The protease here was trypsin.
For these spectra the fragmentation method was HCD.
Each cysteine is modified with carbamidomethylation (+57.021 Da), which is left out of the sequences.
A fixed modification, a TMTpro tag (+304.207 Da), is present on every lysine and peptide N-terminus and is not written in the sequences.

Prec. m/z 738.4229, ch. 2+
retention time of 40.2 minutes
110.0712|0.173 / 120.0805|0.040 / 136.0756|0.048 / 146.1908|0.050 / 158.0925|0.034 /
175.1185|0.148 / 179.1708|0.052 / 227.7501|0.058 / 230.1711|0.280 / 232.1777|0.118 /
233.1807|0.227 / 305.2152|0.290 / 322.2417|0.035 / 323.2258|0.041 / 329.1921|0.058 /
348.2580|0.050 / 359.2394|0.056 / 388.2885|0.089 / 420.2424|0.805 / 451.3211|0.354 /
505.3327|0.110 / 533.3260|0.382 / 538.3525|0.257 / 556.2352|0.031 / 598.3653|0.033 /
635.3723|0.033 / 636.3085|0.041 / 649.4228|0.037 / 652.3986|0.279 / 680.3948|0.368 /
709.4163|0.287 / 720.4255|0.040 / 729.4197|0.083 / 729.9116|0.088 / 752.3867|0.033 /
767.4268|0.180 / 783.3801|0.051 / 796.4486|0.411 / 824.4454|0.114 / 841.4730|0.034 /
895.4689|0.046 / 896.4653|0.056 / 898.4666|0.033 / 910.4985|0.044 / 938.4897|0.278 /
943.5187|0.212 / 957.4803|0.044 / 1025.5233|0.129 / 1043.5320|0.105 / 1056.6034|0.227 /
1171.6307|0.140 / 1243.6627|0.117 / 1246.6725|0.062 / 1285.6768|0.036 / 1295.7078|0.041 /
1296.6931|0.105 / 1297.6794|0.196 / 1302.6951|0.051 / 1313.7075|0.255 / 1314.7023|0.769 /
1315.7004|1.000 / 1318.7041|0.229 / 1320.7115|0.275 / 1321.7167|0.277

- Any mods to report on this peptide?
  No, nothing to report.

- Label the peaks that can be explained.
  * 451.3211 = y1+ +K
* 538.3525 = y2+ +S
* 652.3986 = y3+ +N
* 709.4163 = y4+ +G
* 796.4486 = y5+ +S
* 943.5187 = y6+ +F
* 1056.6034 = y7+ +L
* 420.2424 = b1+ +D
* 533.3260 = b2+ +L
* 680.3948 = b3+ +F
* 767.4268 = b4+ +S
* 824.4454 = b5+ +G
* 938.4897 = b6+ +N
* 1025.5233 = b7+ +S
* 635.3723 = y3-NH3+
* 505.3327 = a2+
* 910.4985 = a6+
* 729.4197 = prec-H2O++
* 729.9116 = prec-NH3++
* 120.0805 = F immonium
* 305.2152 = intact tag

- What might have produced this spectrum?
  DLFSGNSK 0.99

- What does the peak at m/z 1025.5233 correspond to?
  For m/z 1025.5233, the assignment is b7+: the first 7 residues (DLFSGNS), charge 1+.

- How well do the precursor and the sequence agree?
  Against the calculated m/z of 738.4211, the error is +2.4 ppm.

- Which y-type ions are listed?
  y1, y2, y3, y4, y5, y6 and y7.